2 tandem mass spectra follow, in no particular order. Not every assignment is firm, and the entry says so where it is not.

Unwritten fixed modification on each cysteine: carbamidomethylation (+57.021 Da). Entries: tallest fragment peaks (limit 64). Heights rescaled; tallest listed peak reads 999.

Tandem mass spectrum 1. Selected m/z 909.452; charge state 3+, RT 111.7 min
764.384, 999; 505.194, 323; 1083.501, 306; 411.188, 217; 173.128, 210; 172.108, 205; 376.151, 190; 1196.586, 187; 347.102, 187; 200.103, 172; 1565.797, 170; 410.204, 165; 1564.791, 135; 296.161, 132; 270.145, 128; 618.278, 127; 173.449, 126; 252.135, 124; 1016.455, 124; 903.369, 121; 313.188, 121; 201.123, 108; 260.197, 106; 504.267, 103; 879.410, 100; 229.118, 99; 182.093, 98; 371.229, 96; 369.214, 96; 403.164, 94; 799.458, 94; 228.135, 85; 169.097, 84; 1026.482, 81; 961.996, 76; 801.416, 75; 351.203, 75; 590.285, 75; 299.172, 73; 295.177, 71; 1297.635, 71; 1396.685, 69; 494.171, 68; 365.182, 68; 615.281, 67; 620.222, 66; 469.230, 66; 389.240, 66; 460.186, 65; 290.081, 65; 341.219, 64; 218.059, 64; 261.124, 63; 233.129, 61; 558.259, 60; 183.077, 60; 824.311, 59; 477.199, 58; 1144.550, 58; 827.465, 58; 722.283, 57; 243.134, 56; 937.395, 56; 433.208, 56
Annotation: 260.197 -> y2 +IK, 389.240 -> y3 +E, 504.267 -> y4 +D, 764.384 -> y6 +PY, 879.410 -> y7 +D, 1026.482 -> y8 +F, 1083.501 -> y9 +G, 1196.586 -> y10 +L, 1564.791 -> y14, 200.103 -> b2 +QA, 313.188 -> b3 +L, 371.229 -> y3-H2O, 590.285 -> y10-NH3 2+, 182.093 -> b2-H2O, 183.077 -> b2-NH3, 295.177 -> b3-H2O, 296.161 -> b3-NH3, 410.204 -> b4-H2O, 411.188 -> b4-NH3, 558.259 -> b5-NH3, 615.281 -> b6-NH3, 903.369 -> b8-H2O, 1016.455 -> b9-H2O, 1144.550 -> b10-H2O, 172.108 -> a2, 169.097 -> int PA, 173.128 -> int TV-CO, 201.123 -> int TV, 218.059 -> int GC, 229.118 -> int LD, 233.129 -> int PY-CO, 243.134 -> int EI, 252.135 -> int PAT-H2O, 261.124 -> int PY, 270.145 -> int PAT, 290.081 -> int CE, 347.102 -> int GCE, 369.214 -> int PATV, 376.151 -> int DPY, 403.164 -> int CEI, 433.208 -> int LDFG, 460.186 -> int GCEI, 494.171 -> int FGCE, 505.194 -> int PYDE, 618.278 -> int PYDEI, 1565.797 -> y14 13C
Call: QALDFGCEIKPATVLGFDPYDEIK
Estimated probability: 0.99
Mods: only the fixed ones; Monoisotopic mass: 2725.3309 Da; Cleavages seen: 11 of 23; From protein: Pyridine nucleotide-disulfide oxidoreductase (trxB2, D5RD10); Location: 69-92; Neutral mass: 2725.334 Da; Stretches of unproven order: Q1-A2, D4-K10, P11-V14, P19-Y20, I23-K24

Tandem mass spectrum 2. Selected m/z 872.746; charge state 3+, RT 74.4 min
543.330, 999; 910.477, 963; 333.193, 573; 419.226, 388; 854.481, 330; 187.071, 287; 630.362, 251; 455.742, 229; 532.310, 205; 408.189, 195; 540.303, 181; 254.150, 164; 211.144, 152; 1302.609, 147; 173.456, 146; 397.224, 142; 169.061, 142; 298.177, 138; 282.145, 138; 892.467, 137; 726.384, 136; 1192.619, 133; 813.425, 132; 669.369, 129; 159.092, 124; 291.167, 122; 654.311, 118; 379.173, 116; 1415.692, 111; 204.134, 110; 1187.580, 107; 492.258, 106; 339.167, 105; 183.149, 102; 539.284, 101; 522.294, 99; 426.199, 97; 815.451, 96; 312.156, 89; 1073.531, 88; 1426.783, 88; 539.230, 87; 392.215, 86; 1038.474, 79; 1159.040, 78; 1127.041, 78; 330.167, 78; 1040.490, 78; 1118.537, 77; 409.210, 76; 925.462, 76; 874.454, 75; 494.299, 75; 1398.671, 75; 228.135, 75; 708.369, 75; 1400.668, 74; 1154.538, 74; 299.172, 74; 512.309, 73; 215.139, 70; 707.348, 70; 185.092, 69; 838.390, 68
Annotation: 204.134 -> y2 +GK, 291.167 -> y3 +S, 419.226 -> y5 +GA, 532.310 -> y6 +I, 669.369 -> y7 +H, 813.425 -> y9 +GS, 910.477 -> y10 +P, 455.742 -> y10 2+, 1073.531 -> y11 +Y, 1187.580 -> y12 +N, 1302.609 -> y13 +D, 1415.692 -> y14 +I, 1159.040 -> y22 2+, 187.071 -> b2 +EG, 892.467 -> y10-H2O, 1398.671 -> y14-NH3, 1127.041 -> y22-CH4SO 2+, 169.061 -> b2-H2O, 282.145 -> b3-H2O, 339.167 -> b4-H2O, 426.199 -> b5-H2O, 1154.538 -> b22-H2O 2+, 228.135 -> int GIG, 379.173 -> int PGSH, 492.258 -> int PGSHI
Call: EGIGSMIM[+15.9949]THQIDNYPGSHIGASGK
Estimated probability: 0.60
Alternative assignments: EGIGSM[+15.9949]IMTHQIDNYPGSHIGASGK (prob. 0.40)
Too few site-determining ions to place the modification firmly.
From protein: Pyridine nucleotide-disulfide oxidoreductase (trxB2, D5RD10); Location: 36-60; Neutral mass: 2615.216 Da

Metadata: The analysed material came from Fusobacterium nucleatum subsp. nucleatum ATCC 23726. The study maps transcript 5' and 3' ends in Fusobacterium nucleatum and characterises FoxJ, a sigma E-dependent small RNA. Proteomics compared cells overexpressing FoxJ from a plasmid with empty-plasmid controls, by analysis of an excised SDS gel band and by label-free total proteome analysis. The enzyme used for digestion was trypsin. Acquisition details: instrument Orbitrap Fusion, fragmentation HCD.